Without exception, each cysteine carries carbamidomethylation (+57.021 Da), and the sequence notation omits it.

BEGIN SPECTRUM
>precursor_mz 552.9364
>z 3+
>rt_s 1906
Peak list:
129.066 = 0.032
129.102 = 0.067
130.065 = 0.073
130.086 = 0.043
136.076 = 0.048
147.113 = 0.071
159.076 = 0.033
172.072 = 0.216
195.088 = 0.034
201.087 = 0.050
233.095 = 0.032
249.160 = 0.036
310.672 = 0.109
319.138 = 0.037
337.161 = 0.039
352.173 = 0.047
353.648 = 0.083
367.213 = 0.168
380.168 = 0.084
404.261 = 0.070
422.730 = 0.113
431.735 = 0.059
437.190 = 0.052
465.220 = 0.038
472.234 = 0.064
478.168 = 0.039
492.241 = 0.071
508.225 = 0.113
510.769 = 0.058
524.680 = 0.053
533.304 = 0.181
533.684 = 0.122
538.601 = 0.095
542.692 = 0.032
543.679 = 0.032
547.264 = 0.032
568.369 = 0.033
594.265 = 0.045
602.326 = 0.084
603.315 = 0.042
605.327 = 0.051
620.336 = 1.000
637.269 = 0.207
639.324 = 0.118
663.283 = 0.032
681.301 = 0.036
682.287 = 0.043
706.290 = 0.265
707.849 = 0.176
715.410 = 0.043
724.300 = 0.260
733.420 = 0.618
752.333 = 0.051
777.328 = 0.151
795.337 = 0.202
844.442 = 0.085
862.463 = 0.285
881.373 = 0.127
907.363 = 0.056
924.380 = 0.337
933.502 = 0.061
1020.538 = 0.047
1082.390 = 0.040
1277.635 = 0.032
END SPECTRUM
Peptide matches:
1) (+43.01)-GAAHGAESAELSERTK (0.90)
Modifications: carbamylation on the N-terminus
Formula: C66H109N23O27
Monoisotopic mass: 1655.7863 Da
Bond coverage: 13 of 15
Residues whose order the peaks leave open: G1-A2, R14-T15
Assigned peaks:
| m/z | ion |
|---|---|
| 147.113 | y(1) |
| 404.261 | y(3) |
| 533.304 | y(4) |
| 620.336 | y(5) |
| 310.672 | y(5)(2+) |
| 733.420 | y(6) |
| 367.213 | y(6)(2+) |
| 862.463 | y(7) |
| 431.735 | y(7)(2+) |
| 933.502 | y(8) |
| 1020.538 | y(9) |
| 510.769 | y(9)(2+) |
| 1277.635 | y(12) |
| 639.324 | y(12)(2+) |
| 707.849 | y(13)(2+) |
| 472.234 | y(13)(3+) |
| 172.072 | b(2) |
| 380.168 | b(4) |
| 437.190 | b(5) |
| 508.225 | b(6) |
| 637.269 | b(7) |
| 319.138 | b(7)(2+) |
| 724.300 | b(8) |
| 795.337 | b(9) |
| 924.380 | b(10) |
| 129.102 | y(1)-H2O |
| 130.086 | y(1)-NH3 |
| 602.326 | y(5)-H2O |
| 603.315 | y(5)-NH3 |
| 715.410 | y(6)-H2O |
| 422.730 | y(7)-H2O(2+) |
| 706.290 | b(8)-H2O |
| 353.648 | b(8)-H2O(2+) |
| 777.328 | b(9)-H2O |
| 352.173 | a(4) |
| 547.264 | precursor-NH3(3+) |
| 129.066 | internal GA |
| 159.076 | internal SA |
| 195.088 | internal HG |
| 201.087 | internal AE |
| 337.161 | internal AAHG |

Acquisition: The sample analysed here came from Trichoplusia ni. Sample details: strain: High Five cells; material: purified recombinant human UBR4/KCMF1/CALM1 complex with copurified insect proteins; extract: HisTrap affinity and size-exclusion purification. Cleavage enzyme: trypsin. MS2 spectra: HCD, acquired on Orbitrap Exploris 480.